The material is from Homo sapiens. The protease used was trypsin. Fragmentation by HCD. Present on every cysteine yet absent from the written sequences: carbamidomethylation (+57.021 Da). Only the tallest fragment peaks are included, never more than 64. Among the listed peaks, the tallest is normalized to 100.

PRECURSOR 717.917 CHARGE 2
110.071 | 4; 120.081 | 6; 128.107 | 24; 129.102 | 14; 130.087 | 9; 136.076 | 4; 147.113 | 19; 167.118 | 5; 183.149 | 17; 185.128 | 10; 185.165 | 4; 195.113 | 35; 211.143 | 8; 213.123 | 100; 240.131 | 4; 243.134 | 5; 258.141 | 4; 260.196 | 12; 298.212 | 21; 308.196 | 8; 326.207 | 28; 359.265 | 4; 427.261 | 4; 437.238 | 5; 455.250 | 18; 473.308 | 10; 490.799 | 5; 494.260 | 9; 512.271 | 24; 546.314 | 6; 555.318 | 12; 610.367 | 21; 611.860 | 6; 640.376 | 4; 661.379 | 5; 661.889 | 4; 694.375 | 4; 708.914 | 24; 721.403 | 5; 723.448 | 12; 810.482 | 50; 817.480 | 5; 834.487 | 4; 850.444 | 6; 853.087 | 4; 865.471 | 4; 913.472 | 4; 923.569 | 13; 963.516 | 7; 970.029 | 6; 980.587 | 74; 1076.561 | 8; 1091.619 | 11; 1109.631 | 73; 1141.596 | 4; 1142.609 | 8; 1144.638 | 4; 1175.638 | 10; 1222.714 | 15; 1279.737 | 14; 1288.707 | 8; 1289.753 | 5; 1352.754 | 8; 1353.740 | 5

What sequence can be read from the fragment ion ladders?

Since the precursor at m/z 717.917 has charge 2+, its neutral mass is 1433.819 Da.

y ladder from the C-terminus, baseline water + proton = 19.018:
y1 147.113: +128.095 = K
y2 260.196: +113.083 = L/I
y3 359.265: +99.069 = V
y4 473.308: +114.043 = N
y5 610.367: +137.059 = H
y6 723.448: +113.081 = L/I
y7 810.482: +87.034 = S
y8 923.569: +113.087 = L/I
y9 980.587: +57.018 = G
y10 1109.631: +129.044 = E
y11 1222.714: +113.083 = L/I
y12 1279.737: +57.023 = G
MH+ exceeds the last y ion by 155.09, corresponding to L/I with the terminal +42.01

Starting from a proton (1.007), the b series reads from the N-terminus:
b(n) 213.123: +212.116 = residues left unassigned
b(n) 326.207: +113.084 = L/I
b(n) 455.250: +129.043 = E
b(n) 512.271: +57.021 = G
b(n) 1175.638: +663.367 = residues left unassigned
MH+ minus water minus the last b ion: 241.18 = a gap consistent with K + L/I

With a calculated mass of 1433.824 Da, [+42.0106]-LGIEGLSLHNVLK is the matched peptide. These steps cannot tell L from I.

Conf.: 0.99
Peak labels: {"110.071": "Imm-H", "128.107": "a1", "129.102": "y1-H2O", "130.087": "y1-NH3", "147.113": "y1", "185.128": "a2", "195.113": "b2-H2O", "213.123": "b2", "243.134": "internal IE", "260.196": "y2", "298.212": "a3", "308.196": "b3-H2O", "326.207": "b3", "359.265": "y3", "437.238": "b4-H2O", "455.250": "b4", "473.308": "y4", "490.799": "y9^2+", "494.260": "b5-H2O", "512.271": "b5", "546.314": "y10-H2O^2+", "555.318": "y10^2+", "610.367": "y5", "611.860": "y11^2+", "640.376": "y12^2+", "694.375": "b7-H2O", "708.914": "precursor-H2O^2+", "723.448": "y6", "810.482": "y7", "923.569": "y8", "980.587": "y9", "1091.619": "y10-H2O", "1109.631": "y10", "1175.638": "b11", "1222.714": "y11", "1279.737": "y12"}